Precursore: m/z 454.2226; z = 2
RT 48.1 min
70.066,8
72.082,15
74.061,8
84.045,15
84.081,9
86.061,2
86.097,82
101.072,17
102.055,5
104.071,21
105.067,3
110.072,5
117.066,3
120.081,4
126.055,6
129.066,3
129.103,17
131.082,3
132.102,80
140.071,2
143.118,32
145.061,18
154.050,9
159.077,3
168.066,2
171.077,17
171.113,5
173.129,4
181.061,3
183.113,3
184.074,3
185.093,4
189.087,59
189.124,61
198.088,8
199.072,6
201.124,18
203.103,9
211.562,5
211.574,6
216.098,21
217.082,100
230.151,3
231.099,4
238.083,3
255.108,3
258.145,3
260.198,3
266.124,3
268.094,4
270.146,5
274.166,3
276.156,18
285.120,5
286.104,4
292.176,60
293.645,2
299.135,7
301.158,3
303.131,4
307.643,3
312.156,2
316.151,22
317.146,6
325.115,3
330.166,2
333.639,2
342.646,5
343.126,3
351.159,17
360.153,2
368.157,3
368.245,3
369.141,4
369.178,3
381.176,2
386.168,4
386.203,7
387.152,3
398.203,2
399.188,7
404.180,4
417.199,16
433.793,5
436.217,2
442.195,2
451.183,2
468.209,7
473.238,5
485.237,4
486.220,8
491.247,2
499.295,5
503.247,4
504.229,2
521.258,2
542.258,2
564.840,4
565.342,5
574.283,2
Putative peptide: SEVTSQSGL [very high, 99%]
PTMs: none
Formula: C36H62N10O17
Theoretical neutral mass: 906.4294 Da
Source protein: Disks large-associated protein 4 (DLGAP4, Q9Y2H0)
Location: 597-605
Observed mass: 906.431 Da
Order not fixed by the main ion series: S1-E2
Marked peaks:
72.082	V immonium
74.061	T immonium
84.045	E-H2O immonium
86.097	L/I immonium
101.072	Q immonium
102.055	E immonium
117.066	internal SG-CO
132.102	y1
145.061	internal SG
171.113	y2-H2O
173.129	internal VT-CO
183.113	internal VT-H2O
189.087	a2
189.124	y2
198.088	internal SQ-H2O
199.072	b2-H2O
201.124	internal VT
216.098	internal SQ
217.082	b2
258.145	y3-H2O
276.156	y3
285.120	internal SQS-H2O
299.135	internal TSQ-H2O
303.131	internal SQS
312.156	internal EVT-H2O
316.151	b3
317.146	internal TSQ
330.166	internal EVT
360.153	internal SQSG
386.203	y4-H2O
399.188	b4-H2O
404.180	internal TSQS
417.199	b4
473.238	y5-H2O
486.220	b5-H2O
491.247	y5
504.229	b5
574.283	y6-H2O

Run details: Organism(s): Homo sapiens. Sample conditions: strain: HAP1; material: cultured cells; extract: HLA class I immunopeptides (W6/32 immunoprecipitation). Keep in mind that nobody digested this sample with a protease before measuring it. The instrument was Q Exactive HF, and the fragmentation method was HCD.